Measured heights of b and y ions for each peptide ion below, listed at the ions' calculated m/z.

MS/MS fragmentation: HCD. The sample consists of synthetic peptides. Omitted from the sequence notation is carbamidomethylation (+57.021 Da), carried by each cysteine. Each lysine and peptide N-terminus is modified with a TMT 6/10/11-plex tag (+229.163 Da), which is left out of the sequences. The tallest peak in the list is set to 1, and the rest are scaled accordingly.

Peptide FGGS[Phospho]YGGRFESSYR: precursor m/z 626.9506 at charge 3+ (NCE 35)
175.119:1.00 (y1+)
338.182:0.08 (y2+)
377.239:0.19 (b1+)
425.214:0.12 (y3+)
434.260:0.08 (b2+)
472.733:0.05 (y7++)
491.282:0.19 (b3+)
501.244:0.09 (y8++)
512.246:0.71 (y4+)
529.754:0.16 (y9++)
611.286:0.58 (y10++)
641.289:0.37 (y5+)
771.335:0.03 (b12++)
788.357:0.49 (y6+)

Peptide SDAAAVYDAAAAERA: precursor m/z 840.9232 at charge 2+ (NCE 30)
246.156:0.13 (y2+)
317.202:0.16 (b1+)
432.229:0.57 (b2+)
503.266:0.23 (b3+)
574.303:0.28 (b4+)
588.310:0.11 (y6+)
645.341:0.42 (b5+)
659.347:1.00 (y7+)
744.409:0.43 (b6+)
796.399:0.39 (b14++)
907.472:0.11 (b7+)
937.437:0.27 (y9+)
1022.499:0.65 (b8+)
1036.506:0.17 (y10+)
1107.543:0.17 (y11+)
1164.573:0.11 (b10+)
1178.580:0.13 (y12+)
1249.617:0.27 (y13+)
1364.644:0.12 (y14+)

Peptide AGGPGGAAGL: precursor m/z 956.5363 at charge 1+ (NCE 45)
132.102:0.05 (y1+)
189.123:0.10 (y2+)
260.160:0.04 (y3+)
301.207:1.00 (b1+)
358.229:0.99 (b2+)
415.250:0.95 (b3+)
512.303:0.10 (b4+)
542.293:0.02 (y7+)
569.324:0.43 (b5+)
626.346:0.52 (b6+)
697.383:0.13 (b7+)
768.420:0.02 (b8+)
825.442:0.01 (b9+)

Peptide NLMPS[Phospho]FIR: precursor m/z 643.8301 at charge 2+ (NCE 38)
175.119:0.60 (y1+)
288.203:0.05 (y2+)
344.213:0.30 (b1+)
435.271:0.10 (y3+)
457.297:0.49 (b2+)
588.338:1.00 (b3+)

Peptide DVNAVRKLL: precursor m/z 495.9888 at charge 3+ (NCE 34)
245.186:0.08 (y2+)
345.197:0.39 (b1+)
379.776:0.06 (y4++)
429.310:0.06 (y5++)
442.761:0.19 (b6++)
444.266:0.17 (b2+)
464.829:0.11 (y6++)
521.850:0.06 (y7++)
558.308:0.56 (b3+)
571.385:1.00 (y8++)
602.444:0.31 (y3+)
728.414:0.08 (b5+)
884.515:0.03 (b6+)

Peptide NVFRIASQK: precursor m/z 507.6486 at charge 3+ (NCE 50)
344.213:1.00 (b1+)
373.729:0.08 (b4++)
376.276:0.52 (y1+)
443.282:0.95 (b2+)
504.334:0.11 (y2+)
509.306:0.02 (b7++)
589.366:0.10 (y8++)
590.350:0.27 (b3+)
591.366:0.28 (y3+)
662.403:0.21 (y4+)
775.488:0.04 (y5+)

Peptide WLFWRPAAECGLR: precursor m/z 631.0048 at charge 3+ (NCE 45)
175.119:1.00 (y1+)
288.203:0.04 (y2+)
345.224:0.10 (y3+)
416.250:0.86 (b1+)
505.255:0.32 (y4+)
509.795:0.05 (b5++)
529.334:0.83 (b2+)
593.840:0.07 (b7++)
608.306:0.04 (y10++)
629.358:0.12 (b8++)
634.298:0.09 (y5+)
676.402:0.52 (b3+)
681.840:0.04 (y11++)
693.880:0.09 (b9++)
705.335:0.20 (y6+)
773.895:0.04 (b10++)
776.372:0.24 (y7+)
862.481:0.11 (b4+)
873.425:0.96 (y8+)

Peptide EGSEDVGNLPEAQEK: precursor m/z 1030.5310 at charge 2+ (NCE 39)
359.213:0.28 (b1+)
376.276:0.47 (y1+)
416.234:0.12 (b2+)
503.266:0.11 (b3+)
505.318:0.24 (y2+)
632.309:0.16 (b4+)
633.377:0.21 (y3+)
704.414:0.30 (y4+)
747.336:1.00 (b5+)
833.457:0.04 (y5+)
846.404:0.19 (b6+)
903.426:0.14 (b7+)
930.509:0.75 (y6+)
1017.469:0.69 (b8+)
1043.593:0.15 (y7+)
1130.553:0.28 (b9+)
1157.636:0.05 (y8+)
1214.658:0.12 (y9+)
1313.726:0.09 (y10+)
1356.648:0.06 (b11+)
1428.753:0.04 (y11+)